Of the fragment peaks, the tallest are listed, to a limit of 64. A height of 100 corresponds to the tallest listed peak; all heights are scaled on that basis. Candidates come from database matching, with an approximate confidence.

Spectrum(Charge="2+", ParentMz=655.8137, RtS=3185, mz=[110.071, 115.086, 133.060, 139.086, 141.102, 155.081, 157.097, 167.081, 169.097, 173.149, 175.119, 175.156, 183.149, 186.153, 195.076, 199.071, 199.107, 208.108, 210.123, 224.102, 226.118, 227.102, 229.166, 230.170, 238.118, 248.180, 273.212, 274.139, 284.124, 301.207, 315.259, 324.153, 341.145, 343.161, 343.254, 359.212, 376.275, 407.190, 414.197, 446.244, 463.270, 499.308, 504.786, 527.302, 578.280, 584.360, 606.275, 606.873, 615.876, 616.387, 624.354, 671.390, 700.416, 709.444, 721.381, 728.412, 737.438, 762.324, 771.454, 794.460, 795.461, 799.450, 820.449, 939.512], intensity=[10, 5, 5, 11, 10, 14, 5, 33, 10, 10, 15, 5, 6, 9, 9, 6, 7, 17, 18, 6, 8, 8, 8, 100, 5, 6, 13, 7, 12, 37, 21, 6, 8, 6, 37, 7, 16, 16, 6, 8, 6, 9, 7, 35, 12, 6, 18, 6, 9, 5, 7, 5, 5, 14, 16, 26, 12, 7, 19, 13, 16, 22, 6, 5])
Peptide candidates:
#1 (tmt)-LPSGSGAAS(ph)PTG (prob. 98%)
Chemical formula: C49[13C]4H89N13[15N]O22P
Theoretical neutral mass: 1309.6118 Da
Error: +0.8 ppm
Bond coverage: 6 of 11
Species: Homo sapiens
Observed mass: 1309.613 Da
Order not fixed by the main ion series: P2-G4, A8-S9, P10-G12
Peak labels: {"274.139": "y3", "343.254": "b1", "584.360": "b4", "671.390": "b5", "728.412": "b6", "799.450": "b7", "343.161": "y4-H3PO4", "414.197": "y5-H3PO4", "939.512": "b9-H3PO4", "315.259": "a1", "700.416": "a6", "771.454": "a7", "230.170": "whole tag"}

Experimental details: This sample is of Homo sapiens origin. Conditions of this sample: strain: HuCCT1; material: biliary tract cancer cells; extract: IMAC phosphopeptide enrichment. The proteins were cleaved with trypsin. Instrument for these spectra: Q Exactive.